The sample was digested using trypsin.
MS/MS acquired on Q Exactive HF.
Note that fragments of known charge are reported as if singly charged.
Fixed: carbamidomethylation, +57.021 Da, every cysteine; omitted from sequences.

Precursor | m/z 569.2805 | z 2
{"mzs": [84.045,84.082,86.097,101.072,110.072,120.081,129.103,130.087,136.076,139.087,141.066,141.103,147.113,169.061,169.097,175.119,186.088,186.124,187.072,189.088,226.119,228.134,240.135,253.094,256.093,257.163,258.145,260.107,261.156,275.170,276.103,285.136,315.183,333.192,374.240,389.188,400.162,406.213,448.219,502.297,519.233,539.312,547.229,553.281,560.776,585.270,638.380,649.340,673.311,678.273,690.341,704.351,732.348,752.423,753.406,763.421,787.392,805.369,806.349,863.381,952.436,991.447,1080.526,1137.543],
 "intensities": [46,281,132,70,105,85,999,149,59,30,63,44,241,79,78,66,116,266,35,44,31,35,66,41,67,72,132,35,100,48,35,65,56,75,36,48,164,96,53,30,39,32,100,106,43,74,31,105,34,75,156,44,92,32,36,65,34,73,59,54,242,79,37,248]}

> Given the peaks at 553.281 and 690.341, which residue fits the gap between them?
Difference 137.060, in line with histidine (H) (residue mass 137.059).

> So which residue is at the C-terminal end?
Lysine, i.e. K.

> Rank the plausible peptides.
GKFDHFMQK, 99%

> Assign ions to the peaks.
m/z 147.11: y1
m/z 275.17: y2
m/z 406.21: y3
m/z 553.28: y4
m/z 690.34: y5
m/z 805.37: y6
m/z 952.44: y7
m/z 1080.53: y8
m/z 186.12: b2
m/z 333.19: b3
m/z 448.22: b4
m/z 732.35: b6
m/z 863.38: b7
m/z 991.45: b8
m/z 129.10: y1-H2O
m/z 130.09: y1-NH3
m/z 257.16: y2-H2O
m/z 258.15: y2-NH3
m/z 389.19: y3-NH3
m/z 673.31: y5-NH3
m/z 169.10: b2-NH3
m/z 315.18: b3-H2O
m/z 704.35: a6
m/z 400.16: internal-FDH
m/z 547.23: internal-FDHF
m/z 84.05: immonium Q-NH3
m/z 84.08: immonium K-NH3
m/z 101.07: immonium Q
m/z 110.07: immonium H
m/z 120.08: immonium F

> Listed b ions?
b2, b3, b4, b6, b7 and b8.

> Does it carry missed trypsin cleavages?
1: after K2.